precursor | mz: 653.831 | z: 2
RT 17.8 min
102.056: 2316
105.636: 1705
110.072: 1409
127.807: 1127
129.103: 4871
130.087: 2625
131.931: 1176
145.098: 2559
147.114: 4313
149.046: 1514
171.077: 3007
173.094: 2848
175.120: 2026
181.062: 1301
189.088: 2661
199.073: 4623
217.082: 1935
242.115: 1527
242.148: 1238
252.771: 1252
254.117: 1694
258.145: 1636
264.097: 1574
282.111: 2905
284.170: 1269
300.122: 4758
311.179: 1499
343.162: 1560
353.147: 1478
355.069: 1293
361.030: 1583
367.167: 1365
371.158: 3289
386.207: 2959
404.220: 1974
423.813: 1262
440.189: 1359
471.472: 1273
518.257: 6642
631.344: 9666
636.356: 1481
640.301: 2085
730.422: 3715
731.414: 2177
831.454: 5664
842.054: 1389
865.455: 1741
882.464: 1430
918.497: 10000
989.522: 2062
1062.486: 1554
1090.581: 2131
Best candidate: ESTASTVLNEQK [very high]
Elemental formula: C53H91N15O23
Theoretical neutral mass: 1305.6412 Da
Intensity explained: 63%
Backbone bonds with an ion: 9 of 11
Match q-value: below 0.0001
Taxon: Saccharomyces cerevisiae
Measured neutral mass: 1305.647 Da
Residues whose order the peaks leave open: E1-S2, E10-Q11
Fragment assignments: 147.11 y1 | 404.22 y3 | 518.26 y4 | 631.34 y5 | 730.42 y6 | 831.45 y7 | 918.50 y8 | 989.52 y9 | 1090.58 y10 | 217.08 b2 | 129.10 y1-H2O | 130.09 y1-NH3 | 258.15 y2-NH3 | 386.21 y3-H2O | 199.07 b2-H2O | 300.12 b3-H2O | 371.16 b4-H2O | 102.06 a1 | 189.09 a2 | 145.10 int. TA-CO | 173.09 int. TA

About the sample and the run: The biological source of the sample is Saccharomyces cerevisiae. Experimental condition: material: mitochondria; genotype: wild type; method: Orbitrap Exploris 480, DDA positive mode. Proteolysis was carried out with trypsin. Tandem mass spectra were obtained by HCD.